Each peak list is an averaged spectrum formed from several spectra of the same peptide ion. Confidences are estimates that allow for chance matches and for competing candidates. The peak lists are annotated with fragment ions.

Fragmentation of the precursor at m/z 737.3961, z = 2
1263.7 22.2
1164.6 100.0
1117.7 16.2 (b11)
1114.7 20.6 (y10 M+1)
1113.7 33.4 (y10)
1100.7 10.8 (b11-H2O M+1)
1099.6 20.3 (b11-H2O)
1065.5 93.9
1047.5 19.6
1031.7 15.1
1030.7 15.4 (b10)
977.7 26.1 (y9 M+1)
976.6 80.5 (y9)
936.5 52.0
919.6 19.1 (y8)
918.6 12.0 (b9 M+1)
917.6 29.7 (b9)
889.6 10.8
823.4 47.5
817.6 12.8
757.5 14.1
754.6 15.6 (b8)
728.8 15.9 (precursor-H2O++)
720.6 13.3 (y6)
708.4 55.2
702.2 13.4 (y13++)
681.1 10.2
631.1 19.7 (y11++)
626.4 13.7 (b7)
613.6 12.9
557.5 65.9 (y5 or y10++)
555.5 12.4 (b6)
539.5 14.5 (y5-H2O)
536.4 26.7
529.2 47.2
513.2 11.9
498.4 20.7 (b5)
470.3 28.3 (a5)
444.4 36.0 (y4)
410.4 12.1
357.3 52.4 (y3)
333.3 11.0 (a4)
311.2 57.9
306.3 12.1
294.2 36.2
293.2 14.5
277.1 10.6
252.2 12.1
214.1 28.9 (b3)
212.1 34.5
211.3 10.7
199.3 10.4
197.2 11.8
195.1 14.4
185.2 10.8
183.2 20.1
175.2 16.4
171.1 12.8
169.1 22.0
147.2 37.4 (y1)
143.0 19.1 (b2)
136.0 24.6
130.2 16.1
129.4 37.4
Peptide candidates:
1) AAAFHGAQYISPLK, probability 99%
Formula: C69H104N18O18
Monoisotopic mass: 1472.7776 Da
Backbone bonds with an ion: 12 of 13

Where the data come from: Organism(s): Zea mays. The spectra were recorded with HCD fragmentation. MS2 resolution: low (0.5 m/z tolerance).